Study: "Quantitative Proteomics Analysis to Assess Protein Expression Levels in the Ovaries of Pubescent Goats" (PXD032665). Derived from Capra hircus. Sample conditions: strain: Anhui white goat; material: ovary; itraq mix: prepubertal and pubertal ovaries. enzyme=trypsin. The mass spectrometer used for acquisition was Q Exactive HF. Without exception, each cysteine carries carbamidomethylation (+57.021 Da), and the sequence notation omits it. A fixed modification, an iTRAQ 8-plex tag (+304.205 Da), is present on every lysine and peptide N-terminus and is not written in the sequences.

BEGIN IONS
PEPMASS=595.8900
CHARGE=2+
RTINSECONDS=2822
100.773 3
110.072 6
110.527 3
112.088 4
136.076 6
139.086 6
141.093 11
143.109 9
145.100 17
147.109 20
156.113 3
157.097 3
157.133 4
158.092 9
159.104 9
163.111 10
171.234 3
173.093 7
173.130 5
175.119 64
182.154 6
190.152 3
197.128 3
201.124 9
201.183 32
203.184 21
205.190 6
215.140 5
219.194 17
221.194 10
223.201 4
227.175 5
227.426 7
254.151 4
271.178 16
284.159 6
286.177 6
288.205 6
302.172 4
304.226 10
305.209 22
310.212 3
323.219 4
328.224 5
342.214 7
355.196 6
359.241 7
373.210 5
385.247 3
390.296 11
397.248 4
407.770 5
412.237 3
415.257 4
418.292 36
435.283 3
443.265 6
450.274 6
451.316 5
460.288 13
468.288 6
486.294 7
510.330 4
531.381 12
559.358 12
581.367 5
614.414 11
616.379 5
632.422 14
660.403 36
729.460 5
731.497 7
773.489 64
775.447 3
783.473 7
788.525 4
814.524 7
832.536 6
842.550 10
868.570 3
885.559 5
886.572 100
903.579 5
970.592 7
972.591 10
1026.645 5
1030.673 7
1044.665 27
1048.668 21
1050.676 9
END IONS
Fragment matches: 175.119 [y1], 288.205 [y2], 359.241 [y3], 460.288 [y4], 559.358 [y5], 660.403 [y6], 773.489 [y7], 418.292 [b1], 531.381 [b2], 632.422 [b3], 731.497 [b4], 832.536 [b5], 903.579 [b6], 158.092 [y1-NH3], 271.178 [y2-NH3], 342.214 [y3-NH3], 443.265 [y4-NH3], 614.414 [b3-H2O], 284.159 [internal TVT-H2O], 286.177 [internal TAI], 302.172 [internal TVT], 373.210 [internal TVTA], 385.247 [internal VTAI], 415.257 [internal LTVT], 112.088 [Imm-R-NH3]
ID: ILTVTAIR (confidence 0.99)
Theoretical neutral mass: 1189.7701 Da; Mass error: -3.9 ppm; Share of listed intensity explained: 38%; Bonds covered: 7 of 7; Precursor neutral mass: 1189.765 Da; Order not shown by the fragments: none